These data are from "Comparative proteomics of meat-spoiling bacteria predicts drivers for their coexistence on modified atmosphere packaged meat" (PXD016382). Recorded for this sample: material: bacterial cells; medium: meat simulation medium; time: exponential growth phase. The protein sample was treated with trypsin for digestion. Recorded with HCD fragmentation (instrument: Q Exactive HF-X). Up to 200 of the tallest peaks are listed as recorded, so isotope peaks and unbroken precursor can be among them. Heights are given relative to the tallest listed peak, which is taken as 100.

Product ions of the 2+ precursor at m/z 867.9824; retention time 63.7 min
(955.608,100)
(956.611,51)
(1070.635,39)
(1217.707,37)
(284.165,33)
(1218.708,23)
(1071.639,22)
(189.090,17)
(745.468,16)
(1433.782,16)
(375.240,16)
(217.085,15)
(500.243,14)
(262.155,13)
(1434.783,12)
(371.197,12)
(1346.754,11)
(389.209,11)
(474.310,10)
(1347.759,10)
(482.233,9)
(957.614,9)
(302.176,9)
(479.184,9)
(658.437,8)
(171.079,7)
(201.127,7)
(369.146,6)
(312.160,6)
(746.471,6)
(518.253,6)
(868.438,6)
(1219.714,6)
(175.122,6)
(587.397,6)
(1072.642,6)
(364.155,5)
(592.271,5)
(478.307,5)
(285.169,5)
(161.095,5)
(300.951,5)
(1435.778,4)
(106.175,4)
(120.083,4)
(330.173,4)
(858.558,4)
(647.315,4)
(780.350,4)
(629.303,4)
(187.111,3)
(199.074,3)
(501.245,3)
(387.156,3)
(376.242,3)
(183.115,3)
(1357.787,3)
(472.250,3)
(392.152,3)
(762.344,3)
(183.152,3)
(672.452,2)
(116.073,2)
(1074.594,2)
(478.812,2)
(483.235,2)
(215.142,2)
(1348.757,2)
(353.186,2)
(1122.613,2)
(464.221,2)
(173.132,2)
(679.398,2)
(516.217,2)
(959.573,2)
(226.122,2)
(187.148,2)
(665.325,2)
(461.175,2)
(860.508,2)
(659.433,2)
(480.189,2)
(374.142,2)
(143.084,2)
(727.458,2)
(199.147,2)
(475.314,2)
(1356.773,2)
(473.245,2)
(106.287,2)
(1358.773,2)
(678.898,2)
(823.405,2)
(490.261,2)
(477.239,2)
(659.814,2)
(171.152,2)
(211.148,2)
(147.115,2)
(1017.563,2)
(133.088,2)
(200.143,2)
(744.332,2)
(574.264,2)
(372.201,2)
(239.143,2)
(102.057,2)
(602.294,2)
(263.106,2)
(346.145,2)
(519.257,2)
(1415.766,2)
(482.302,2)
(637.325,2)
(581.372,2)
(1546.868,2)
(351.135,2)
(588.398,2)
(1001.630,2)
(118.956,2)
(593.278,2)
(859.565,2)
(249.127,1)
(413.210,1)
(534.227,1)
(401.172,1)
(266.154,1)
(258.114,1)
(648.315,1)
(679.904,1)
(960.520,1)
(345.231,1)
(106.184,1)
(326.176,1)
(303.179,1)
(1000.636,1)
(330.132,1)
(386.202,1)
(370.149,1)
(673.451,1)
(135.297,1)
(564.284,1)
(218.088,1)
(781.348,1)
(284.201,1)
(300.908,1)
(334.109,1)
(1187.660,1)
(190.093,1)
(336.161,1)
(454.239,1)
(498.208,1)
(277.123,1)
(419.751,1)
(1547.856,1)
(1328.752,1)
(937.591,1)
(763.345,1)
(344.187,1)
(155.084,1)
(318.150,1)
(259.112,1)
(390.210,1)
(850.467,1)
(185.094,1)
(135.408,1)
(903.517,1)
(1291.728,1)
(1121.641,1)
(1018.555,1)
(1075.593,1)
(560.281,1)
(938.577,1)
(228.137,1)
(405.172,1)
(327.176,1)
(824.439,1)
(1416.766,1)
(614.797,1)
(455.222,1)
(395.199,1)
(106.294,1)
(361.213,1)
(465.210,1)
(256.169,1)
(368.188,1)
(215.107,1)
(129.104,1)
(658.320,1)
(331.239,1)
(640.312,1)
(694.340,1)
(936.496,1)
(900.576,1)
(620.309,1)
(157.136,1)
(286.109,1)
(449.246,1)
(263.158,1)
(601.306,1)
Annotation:
102.057 immonium E
120.083 immonium F
161.095 a2
171.079 b2-18
173.132 internal LS-28
175.122 y1
183.115 internal LS-18
183.152 internal PI-28
187.148 internal TL-28
189.090 b2
190.093 b2+i
199.074 internal SE-18
201.127 internal LS
211.148 internal PI
215.142 internal TL
217.085 internal SE
218.088 internal SE+i
249.127 internal EF-28
259.112 internal EF-18
262.155 y2
263.106 internal FD
263.158 y2+i
277.123 internal EF
284.165 b3-18
284.201 internal ALV
285.169 b3-18+i
302.176 b3
303.179 b3+i
312.160 internal LSE-18
326.176 internal DPI
330.173 internal LSE
346.145 internal SEF-18
361.213 a4
364.155 internal SEF
371.197 b4-18
372.201 b4-18+i
374.142 internal EFD-18
375.240 y3
376.242 y3+i
389.209 b4
390.210 b4+i
392.152 internal EFD
413.210 internal DPIS
473.245 internal FDPI
474.310 y4
475.314 y4+i
477.239 internal LSEF
478.307 y9^2
478.812 y9^2+i
479.184 internal SEFD
480.189 internal SEFD+i
482.302 internal PISAL
490.261 a5
500.243 b5-18
501.245 b5-18+i
518.253 b5
519.257 b5+i
581.372 internal PISALV
587.397 y5
588.398 y5+i
637.325 a6
647.315 b6-18
648.315 b6-18+i
658.437 y6
665.325 b6
727.458 y7-18
745.468 y7
746.471 y7+i
762.344 b7-18
763.345 b7-18+i
780.350 b7
781.348 b7+i
858.558 y8
859.565 y8+i
937.591 y9-18
938.577 y9-17
955.608 y9
956.611 y9+i
957.614 y9+2i
1070.635 y10
1071.639 y10+i
1072.642 y10+2i
1217.707 y11
1218.708 y11+i
1219.714 y11+2i
1328.752 y12-18
1346.754 y12
1347.759 y12+i
1348.757 y12+2i
1415.766 y13-18
1416.766 y13-18+i
1433.782 y13
1434.783 y13+i
1435.778 y13+2i
1546.868 y14
Match: STLSEFDPISALVISR
Confidence: very high
Elemental formula: C77H127N19O26
Calculated monoisotopic mass: 1733.9200 Da
Bonds covered: 14 of 15
Taxon: Brochothrix thermosphacta
Stretches of unproven order: S1-T2